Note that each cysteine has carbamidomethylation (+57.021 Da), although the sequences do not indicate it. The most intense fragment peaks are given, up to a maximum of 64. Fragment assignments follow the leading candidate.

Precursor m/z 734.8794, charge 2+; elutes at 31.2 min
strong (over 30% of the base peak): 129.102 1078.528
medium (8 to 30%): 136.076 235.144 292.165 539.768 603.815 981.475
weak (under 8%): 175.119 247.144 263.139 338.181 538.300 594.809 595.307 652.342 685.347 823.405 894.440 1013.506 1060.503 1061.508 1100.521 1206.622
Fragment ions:
mz,ion
136.076,imm Y
175.119,y(1)
235.144,a(2)
263.139,b(2)
292.165,YK internal
338.181,y(2)
538.300,y(4)
539.768,y(10)++
594.809,y(11)-H2O++
595.307,y(11)-NH3++
603.815,y(11)++
652.342,y(5)
685.347,y(12)++
823.405,y(7)
894.440,y(8)
981.475,y(9)
1061.508,y(10)-NH3
1078.528,y(10)
1206.622,y(11)
Potential peptides:
#1 VYKPSAGNNSLYR (0.99)
Molecular formula: C65H101N19O20
Calculated mass: 1467.7470 Da
Error: -1.9 ppm
Matched intensity: 77%
Bonds covered: 10 of 12
Protein match: Beta-2-glycoprotein 1 (APOH, P02749)
Position in protein: 155-167
Taxon: Homo sapiens
Residues whose order the peaks leave open: G7-N8, S10-L11

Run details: Organism of origin: Homo sapiens. For digestion, trypsin was used. The technique used to fragment the peptides was HCD.